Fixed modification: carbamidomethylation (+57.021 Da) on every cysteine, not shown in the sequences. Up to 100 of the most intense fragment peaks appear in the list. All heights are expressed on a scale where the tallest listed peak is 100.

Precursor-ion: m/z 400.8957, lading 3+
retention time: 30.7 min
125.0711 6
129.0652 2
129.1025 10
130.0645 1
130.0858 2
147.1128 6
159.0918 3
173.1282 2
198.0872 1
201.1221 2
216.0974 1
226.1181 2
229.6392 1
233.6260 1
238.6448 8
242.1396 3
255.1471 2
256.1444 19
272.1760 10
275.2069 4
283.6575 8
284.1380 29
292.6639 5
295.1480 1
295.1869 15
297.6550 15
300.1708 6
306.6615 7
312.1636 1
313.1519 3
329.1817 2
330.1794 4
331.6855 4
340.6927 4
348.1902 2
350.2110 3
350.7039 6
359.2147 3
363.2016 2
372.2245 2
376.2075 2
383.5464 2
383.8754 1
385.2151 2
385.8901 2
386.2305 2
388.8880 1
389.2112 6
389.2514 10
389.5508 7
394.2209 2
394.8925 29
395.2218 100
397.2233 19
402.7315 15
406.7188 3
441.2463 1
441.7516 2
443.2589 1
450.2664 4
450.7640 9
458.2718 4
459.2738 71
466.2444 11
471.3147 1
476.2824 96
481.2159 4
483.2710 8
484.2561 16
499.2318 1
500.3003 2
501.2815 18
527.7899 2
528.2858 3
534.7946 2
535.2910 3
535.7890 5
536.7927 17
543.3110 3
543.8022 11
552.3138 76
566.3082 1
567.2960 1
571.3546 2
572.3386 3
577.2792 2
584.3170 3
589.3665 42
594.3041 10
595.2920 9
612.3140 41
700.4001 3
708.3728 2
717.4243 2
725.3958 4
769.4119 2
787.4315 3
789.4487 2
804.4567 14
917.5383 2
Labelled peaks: y1-H2O = 129.1025, y1-NH3 = 130.0858, y1 = 147.1128, Imm-W = 159.0918, int(LS-CO) = 173.1282, int(SQ-H2O) = 198.0872, int(LS) = 201.1221, int(SQ) = 216.0974, y4-H2O^2+ = 229.6392, y4^2+ = 238.6448, a2 = 256.1444, int(WL-CO) = 272.1760, y2 = 275.2069, b2 = 284.1380, y5^2+ = 295.1869, int(WL) = 300.1708, int(SNK-H2O) = 312.1636, int(LSQ) = 329.1817, int(SNK) = 330.1794, y6-H2O^2+ = 350.2110, y6-NH3^2+ = 350.7039, y6^2+ = 359.2147, y3-NH3 = 372.2245, y3 = 389.2514, y7-NH3^2+ = 394.2209, prec-H2O^3+ = 394.8925, prec-NH3^3+ = 395.2218, b3 = 397.2233, y7^2+ = 402.7315, int(LSNK) = 443.2589, y8-H2O^2+ = 450.2664, y8-NH3^2+ = 450.7640, y4-H2O = 458.2718, y8^2+ = 459.2738, b4-H2O = 466.2444, y4 = 476.2824, b4 = 484.2561, b9^2+ = 527.7899, y9-H2O^2+ = 543.3110, y9-NH3^2+ = 543.8022, y9^2+ = 552.3138, y5-H2O = 571.3546, y5-NH3 = 572.3386, a5 = 584.3170, y5 = 589.3665, b5-H2O = 594.3041, b5-NH3 = 595.2920, b5 = 612.3140, y6-NH3 = 700.4001, b6-NH3 = 708.3728, y6 = 717.4243, b6 = 725.3958, y7-NH3 = 787.4315, y7 = 804.4567, y8 = 917.5383
Likeliest peptide: PWLSQLSNKK (0.99)
PTMs: none; Elemental formula: C55H89N15O15; Calculated mass: 1199.6663 Da; Mass error: -0.8 ppm; Share of listed intensity explained: 82%; Bond coverage: 9 of 9; Order not fixed by the main ion series: none

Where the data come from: Experimental condition: run type: standard. Fragmentation was carried out by HCD. Origin: chemical peptide synthesis.